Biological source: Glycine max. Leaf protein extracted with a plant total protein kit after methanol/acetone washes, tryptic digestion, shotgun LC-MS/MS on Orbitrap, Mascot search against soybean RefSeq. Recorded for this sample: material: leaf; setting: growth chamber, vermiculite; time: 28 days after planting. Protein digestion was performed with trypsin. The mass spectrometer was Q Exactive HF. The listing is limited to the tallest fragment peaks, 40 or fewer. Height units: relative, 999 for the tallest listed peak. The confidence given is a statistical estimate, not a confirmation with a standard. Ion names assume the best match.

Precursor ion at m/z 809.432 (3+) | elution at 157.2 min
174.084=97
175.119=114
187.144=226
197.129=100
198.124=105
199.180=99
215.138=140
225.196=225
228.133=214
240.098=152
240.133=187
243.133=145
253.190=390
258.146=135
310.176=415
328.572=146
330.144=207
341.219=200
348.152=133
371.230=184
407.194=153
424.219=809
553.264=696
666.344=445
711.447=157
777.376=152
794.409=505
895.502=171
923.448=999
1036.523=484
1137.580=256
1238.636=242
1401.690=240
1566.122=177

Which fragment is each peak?
y2 at 310.176 | y3 at 424.219 | y4 at 553.264 | y5 at 666.344 | y6 at 794.409 | y7 at 923.448 | y8 at 1036.523 | y9 at 1137.580 | y10 at 1238.636 | y11 at 1401.690 | b2 at 258.146 | b3 at 371.230 | b6 at 711.447 | y3-NH3 at 407.194 | y6-NH3 at 777.376 | b2-H2O at 240.133 | b8-NH3 at 895.502 | int. TL-CO at 187.144 | int. TL-H2O at 197.129 | int. TL at 215.138 | int. LN at 228.133 | int. LE at 243.133 | int. LNL at 341.219

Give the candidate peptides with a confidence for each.
EKLNLINSIYTTLEQLENYK
Confidence: firm, 99%